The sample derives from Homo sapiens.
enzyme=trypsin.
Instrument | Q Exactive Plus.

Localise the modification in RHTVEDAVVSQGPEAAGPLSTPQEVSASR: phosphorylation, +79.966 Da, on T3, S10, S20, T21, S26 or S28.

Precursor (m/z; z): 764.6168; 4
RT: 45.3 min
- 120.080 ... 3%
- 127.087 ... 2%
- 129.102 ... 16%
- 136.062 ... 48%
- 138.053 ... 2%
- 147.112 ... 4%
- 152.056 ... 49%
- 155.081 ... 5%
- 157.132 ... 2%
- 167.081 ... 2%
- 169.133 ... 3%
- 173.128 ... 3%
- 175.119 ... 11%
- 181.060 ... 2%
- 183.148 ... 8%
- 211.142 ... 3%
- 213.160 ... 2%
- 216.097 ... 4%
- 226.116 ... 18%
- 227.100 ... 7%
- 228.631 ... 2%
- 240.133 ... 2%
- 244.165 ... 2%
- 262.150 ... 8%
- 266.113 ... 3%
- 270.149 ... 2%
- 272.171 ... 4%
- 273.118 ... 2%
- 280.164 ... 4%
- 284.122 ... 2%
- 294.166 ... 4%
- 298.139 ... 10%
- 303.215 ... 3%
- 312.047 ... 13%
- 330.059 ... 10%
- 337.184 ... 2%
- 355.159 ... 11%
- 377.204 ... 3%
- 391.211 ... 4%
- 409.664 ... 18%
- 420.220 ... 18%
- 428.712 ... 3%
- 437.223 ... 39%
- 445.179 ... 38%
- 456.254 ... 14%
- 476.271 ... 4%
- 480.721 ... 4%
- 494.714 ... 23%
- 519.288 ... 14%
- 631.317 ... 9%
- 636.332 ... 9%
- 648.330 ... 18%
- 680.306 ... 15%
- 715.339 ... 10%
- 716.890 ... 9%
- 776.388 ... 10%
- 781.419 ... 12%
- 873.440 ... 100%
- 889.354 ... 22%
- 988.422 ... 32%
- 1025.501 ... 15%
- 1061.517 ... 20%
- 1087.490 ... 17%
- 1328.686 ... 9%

For b7++ at 445.179, b8++ at 494.714 and b8+ at 988.422, T3 gives a match and placement on S10 gives none. b7++ at 445.179, b8++ at 494.714 and b8+ at 988.422 will fit T3 but will not fit S20. Localization to T3 is in line with b7++ at 445.179, b8++ at 494.714 and b8+ at 988.422; localization to T21 is not. The modification sits at T3, so the peptide is RHT(ph)VEDAVVSQGPEAAGPLSTPQEVSASR.

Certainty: very strong
Fragment annotation: y1+ (175.119), y2+ (262.150), y4+ (420.220), y5+ (519.288), y6+ (648.330), y7+ (776.388), y8+ (873.440), y8++ (437.223), y10+ (1061.517), y12++ (636.332), y13+ (1328.686), b2+ (294.166), b6++ (409.664), b7+ (889.354), b7++ (445.179), b8+ (988.422), b8++ (494.714), b9+ (1087.490), b12++ (680.306), y8-NH3++ (428.712), y21-H2O++ (1025.501), b3-H3PO4+ (377.204), b4-H3PO4+ (476.271), internal GP-CO (127.087), internal GP (155.081), internal PL-CO (183.148), internal PL (211.142), internal SQ (216.097), internal PQ (226.116), internal PE (227.100), internal GPE-H2O (266.113), internal SQG (273.118), internal GPE (284.122), internal PEA (298.139), internal PQE (355.159)